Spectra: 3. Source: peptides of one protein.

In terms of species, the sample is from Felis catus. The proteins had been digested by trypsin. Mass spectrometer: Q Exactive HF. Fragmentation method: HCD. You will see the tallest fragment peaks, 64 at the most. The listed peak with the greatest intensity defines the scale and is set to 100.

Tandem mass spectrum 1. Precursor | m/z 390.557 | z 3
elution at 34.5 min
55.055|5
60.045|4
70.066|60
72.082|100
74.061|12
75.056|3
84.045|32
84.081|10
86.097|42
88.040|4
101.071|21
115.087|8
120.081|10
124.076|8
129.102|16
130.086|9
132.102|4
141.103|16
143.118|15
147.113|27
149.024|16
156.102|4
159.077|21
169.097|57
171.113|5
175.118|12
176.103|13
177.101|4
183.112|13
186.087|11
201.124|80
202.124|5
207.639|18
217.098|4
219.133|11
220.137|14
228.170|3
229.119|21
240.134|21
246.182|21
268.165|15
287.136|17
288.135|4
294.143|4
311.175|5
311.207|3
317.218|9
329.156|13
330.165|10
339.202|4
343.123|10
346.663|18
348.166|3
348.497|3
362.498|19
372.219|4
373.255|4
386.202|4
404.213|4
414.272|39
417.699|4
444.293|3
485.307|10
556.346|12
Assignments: 147.113 is y(1) +K, 74.061 is y(1)++, 246.182 is y(2) +V, 317.218 is y(3) +A, 414.272 is y(4) +P, 207.639 is y(4)++, 485.307 is y(5) +A, 556.346 is y(6) +A, 229.119 is b(2) +DL, 330.165 is b(3) +T, 129.102 is y(1)-H2O, 130.086 is y(1)-NH3, 228.170 is y(2)-H2O, 88.040 is a(1), 201.124 is a(2), 141.103 is int. AP-CO, 143.118 is int. VA-CO, 159.077 is int. TG, 169.097 is int. AP, 171.113 is int. VA, 186.087 is int. GQ, 240.134 is int. AAP, 268.165 is int. PAV, 287.136 is int. TGQ, 339.202 is int. VAAP, 386.202 is int. TGQV, 70.066 is P immonium, 72.082 is V immonium, 84.045 is Q-NH3 immonium, 84.081 is K-NH3 immonium, 86.097 is L/I immonium, 101.071 is Q immonium
Ranking: {"DLTGQVAAPAVK": "very high, 99%"}

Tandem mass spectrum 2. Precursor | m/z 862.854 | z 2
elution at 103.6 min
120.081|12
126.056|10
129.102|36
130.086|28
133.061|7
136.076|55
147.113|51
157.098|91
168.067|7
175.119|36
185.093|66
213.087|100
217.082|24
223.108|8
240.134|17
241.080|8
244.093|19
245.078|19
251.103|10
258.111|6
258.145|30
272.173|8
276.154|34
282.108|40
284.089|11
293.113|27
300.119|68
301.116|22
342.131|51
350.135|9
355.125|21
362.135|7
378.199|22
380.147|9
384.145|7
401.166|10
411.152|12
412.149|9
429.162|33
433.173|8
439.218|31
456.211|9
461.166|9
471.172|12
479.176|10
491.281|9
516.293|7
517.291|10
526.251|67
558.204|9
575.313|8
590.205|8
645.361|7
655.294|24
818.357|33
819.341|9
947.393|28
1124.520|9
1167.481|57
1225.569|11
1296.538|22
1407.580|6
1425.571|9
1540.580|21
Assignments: 147.113 is y(1) +K, 276.154 is y(2) +E, 439.218 is y(3) +Y, 526.251 is y(4) +S, 655.294 is y(5) +E, 818.357 is y(6) +Y, 947.393 is y(7) +E, 1167.481 is y(9) +GY, 1296.538 is y(10) +E, 1425.571 is y(11) +E, 185.093 is b(2) +SP, 300.119 is b(3) +D, 429.162 is b(4) +E, 558.204 is b(5) +E, 129.102 is y(1)-H2O, 130.086 is y(1)-NH3, 258.145 is y(2)-H2O, 282.108 is b(3)-H2O, 411.152 is b(4)-H2O, 157.098 is a(2), 401.166 is a(4), 213.087 is int. PD, 217.082 is int. ES, 223.108 is int. SY-CO, 245.078 is int. DE, 251.103 is int. SY, 293.113 is int. YE, 342.131 is int. PDE, 350.135 is int. EGY, 362.135 is int. YES-H2O, 380.147 is int. YES, 471.172 is int. PDEE, 479.176 is int. EEGY, 136.076 is Y immonium
Ranking: {"SPDEEGYEYESYEK": "very high, 99%"}

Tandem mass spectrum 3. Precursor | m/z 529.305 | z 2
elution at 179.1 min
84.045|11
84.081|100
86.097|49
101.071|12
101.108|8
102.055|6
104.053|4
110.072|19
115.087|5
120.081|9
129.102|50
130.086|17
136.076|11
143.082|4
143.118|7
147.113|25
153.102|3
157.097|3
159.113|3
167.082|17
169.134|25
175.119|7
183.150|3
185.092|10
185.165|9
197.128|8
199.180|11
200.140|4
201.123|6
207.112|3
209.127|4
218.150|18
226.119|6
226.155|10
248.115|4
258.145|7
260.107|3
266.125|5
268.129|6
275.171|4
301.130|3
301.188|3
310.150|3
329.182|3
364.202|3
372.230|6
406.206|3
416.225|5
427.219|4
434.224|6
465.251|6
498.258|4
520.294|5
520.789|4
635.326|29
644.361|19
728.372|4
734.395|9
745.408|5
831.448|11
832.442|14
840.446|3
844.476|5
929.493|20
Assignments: 147.113 is y(1) +K, 218.150 is y(2) +A, 434.224 is y(4) +SE, 644.361 is y(6) +PL, 745.408 is y(7) +T, 832.442 is y(8) +S, 929.493 is y(9) +P, 465.251 is y(9)++, 226.155 is b(2) +KP, 840.446 is b(8), 129.102 is y(1)-H2O, 130.086 is y(1)-NH3, 200.140 is y(2)-H2O, 201.123 is y(2)-NH3, 329.182 is y(3)-H2O, 364.202 is y(7)-H2O++, 209.127 is b(2)-NH3, 101.108 is a(1), 520.294 is parent-H2O++, 520.789 is parent-NH3++, 427.219 is int. PLSE, 498.258 is int. PLSEA, 84.045 is E-H2O immonium, 84.081 is K-NH3 immonium, 86.097 is L/I immonium, 102.055 is E immonium
Ranking: {"KPSTPLSEAK": "very high, 99%"}

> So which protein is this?
Microtubule associated protein 1B (MAP1B, A0ABI7Y8G7).